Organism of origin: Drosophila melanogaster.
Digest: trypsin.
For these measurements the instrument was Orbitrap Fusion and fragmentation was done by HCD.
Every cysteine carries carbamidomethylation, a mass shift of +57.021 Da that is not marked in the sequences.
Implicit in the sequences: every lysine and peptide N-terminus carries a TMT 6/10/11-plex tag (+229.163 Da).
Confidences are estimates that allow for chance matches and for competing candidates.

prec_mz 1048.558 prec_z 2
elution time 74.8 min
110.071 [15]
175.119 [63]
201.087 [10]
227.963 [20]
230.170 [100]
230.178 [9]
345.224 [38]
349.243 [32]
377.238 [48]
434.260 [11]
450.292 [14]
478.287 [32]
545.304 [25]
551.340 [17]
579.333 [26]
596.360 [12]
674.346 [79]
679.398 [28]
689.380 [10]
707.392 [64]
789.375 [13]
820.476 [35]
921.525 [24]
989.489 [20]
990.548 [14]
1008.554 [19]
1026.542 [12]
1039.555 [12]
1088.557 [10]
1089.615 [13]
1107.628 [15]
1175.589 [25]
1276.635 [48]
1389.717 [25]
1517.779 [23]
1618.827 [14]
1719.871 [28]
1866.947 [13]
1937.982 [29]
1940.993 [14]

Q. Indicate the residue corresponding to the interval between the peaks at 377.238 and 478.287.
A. The spacing comes out at 101.049. That corresponds to threonine (T), residue mass 101.048.

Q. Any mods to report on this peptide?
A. No, none to report.

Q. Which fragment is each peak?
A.
175.119	y1
201.087	EA internal
230.170	tag ion
345.224	y3
349.243	a1
377.238	b1
450.292	a2
478.287	b2
545.304	y5
551.340	a3
579.333	b3
674.346	y6
679.398	a4
689.380	b4-H2O
707.392	b4
789.375	y7
820.476	b5
921.525	b6
989.489	y9
990.548	b7-H2O
1008.554	b7
1039.555	parent-H2O 2+
1088.557	y10
1089.615	b8-H2O
1107.628	b8
1175.589	y11
1276.635	y12
1389.717	y13
1517.779	y14
1618.827	y15
1719.871	y16

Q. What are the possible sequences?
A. FTTQITSVTVDEAEAVR
Conf.: almost certain, 99%

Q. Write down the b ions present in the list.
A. b1, b2, b3, b4, b5, b6, b7 and b8.

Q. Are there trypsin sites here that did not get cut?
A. No missed sites.

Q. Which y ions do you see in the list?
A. y1, y3, y5, y6, y7, y9, y10, y11, y12, y13, y14, y15 and y16.